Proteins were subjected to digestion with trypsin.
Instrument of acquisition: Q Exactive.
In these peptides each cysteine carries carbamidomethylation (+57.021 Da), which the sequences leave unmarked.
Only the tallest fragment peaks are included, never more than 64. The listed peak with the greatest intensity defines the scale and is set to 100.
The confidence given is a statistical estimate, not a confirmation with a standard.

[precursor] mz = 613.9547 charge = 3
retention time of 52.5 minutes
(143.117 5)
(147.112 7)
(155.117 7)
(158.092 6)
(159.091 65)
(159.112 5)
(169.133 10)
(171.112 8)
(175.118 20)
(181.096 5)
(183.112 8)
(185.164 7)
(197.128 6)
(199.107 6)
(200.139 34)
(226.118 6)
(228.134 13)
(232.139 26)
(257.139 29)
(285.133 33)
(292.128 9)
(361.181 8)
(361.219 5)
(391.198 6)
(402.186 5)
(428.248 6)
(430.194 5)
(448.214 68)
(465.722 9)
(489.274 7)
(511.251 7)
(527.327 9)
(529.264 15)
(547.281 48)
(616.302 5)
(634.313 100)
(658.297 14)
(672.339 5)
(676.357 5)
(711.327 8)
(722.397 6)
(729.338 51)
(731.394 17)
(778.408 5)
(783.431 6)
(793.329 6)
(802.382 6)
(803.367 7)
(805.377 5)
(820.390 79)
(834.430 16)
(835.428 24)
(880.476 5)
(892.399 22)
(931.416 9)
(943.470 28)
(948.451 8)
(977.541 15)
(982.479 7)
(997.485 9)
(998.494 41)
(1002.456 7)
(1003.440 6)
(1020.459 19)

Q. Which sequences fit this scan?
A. DGEKVEAYQWSVSEGR
ID confidence: confident

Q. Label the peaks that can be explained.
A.
158.09 y1-NH3
159.09 immonium W
175.12 y1
181.10 y3++
232.14 y2
292.13 internal YQ
361.18 y3
402.19 y7-NH3++
428.25 internal KVEA
430.19 b4
448.21 y4
465.72 y8-H2O++
511.25 b5-H2O
529.26 b5
547.28 y5
616.30 y6-H2O
634.31 y6
658.30 b6
711.33 b7-H2O
729.34 b7
802.38 y7-H2O
803.37 y7-NH3
820.39 y7
892.40 b8
931.42 y8-NH3
948.45 y8
1002.46 b9-H2O
1003.44 b9-NH3
1020.46 b9

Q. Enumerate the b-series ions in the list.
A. b4, b5, b6, b7, b8 and b9.

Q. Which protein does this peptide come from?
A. Phospholipase A-2-activating protein (PLAA, Q9Y263), residues 358 to 373.

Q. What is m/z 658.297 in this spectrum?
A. The signal at m/z 658.297 is annotated b6: the first 6 residues (DGEKVE), charge 1+.